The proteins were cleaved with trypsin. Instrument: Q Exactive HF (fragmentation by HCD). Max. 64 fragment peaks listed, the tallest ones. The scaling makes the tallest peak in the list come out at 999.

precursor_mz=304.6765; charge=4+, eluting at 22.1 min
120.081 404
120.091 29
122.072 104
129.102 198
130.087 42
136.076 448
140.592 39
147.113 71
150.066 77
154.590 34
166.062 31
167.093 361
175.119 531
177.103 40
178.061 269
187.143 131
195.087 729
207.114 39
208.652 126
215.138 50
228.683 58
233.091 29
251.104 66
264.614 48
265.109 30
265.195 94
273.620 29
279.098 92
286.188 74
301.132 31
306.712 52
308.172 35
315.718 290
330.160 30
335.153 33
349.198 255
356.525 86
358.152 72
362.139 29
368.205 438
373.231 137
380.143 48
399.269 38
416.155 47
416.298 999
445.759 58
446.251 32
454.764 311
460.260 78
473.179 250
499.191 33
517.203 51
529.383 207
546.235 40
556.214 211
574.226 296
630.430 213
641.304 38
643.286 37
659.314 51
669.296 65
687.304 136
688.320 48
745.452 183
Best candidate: LGHYDTLIKR - 0.99
Modified residues: none; Calculated monoisotopic mass: 1214.6772 Da; Precursor error: -0.2 ppm; Share of listed intensity explained: 73%; Backbone bonds with an ion: 8 of 9; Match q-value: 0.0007; Protein match: Protein S100-A12 (S100A12, P80310); Residues: 22-31; Protein's organism: Sus scrofa; Residues whose order the peaks leave open: I8-K9
Annotation: 416.298: y3, 195.087: internal GH, 175.119: y1, 136.076: immonium Y, 368.205: y9(3+), 167.093: internal GH-CO, 454.764: y7(2+), 315.718: y5(2+), 349.198: y8(3+), 473.179: internal GHYD, 630.430: y5, 529.383: y4, 745.452: y6, 373.231: y6(2+), 687.304: b6, 187.143: internal TL-CO, 208.652: y3(2+), 265.195: y4(2+), 279.098: internal YD, 286.188: y2-NH3, 358.152: internal GHY, 251.104: internal YD-CO, 669.296: b6-H2O, 445.759: y7-H2O(2+), 306.712: y5-H2O(2+), 517.203: internal HYDT, 659.314: a6, 215.138: internal TL, 380.143: internal YDT, 416.155: internal HYD, 399.269: y3-NH3, 308.172: b3, 154.590: b3(2+), 335.153: b6-H2O(2+), 446.251: y7-NH3(2+), 301.132: internal HY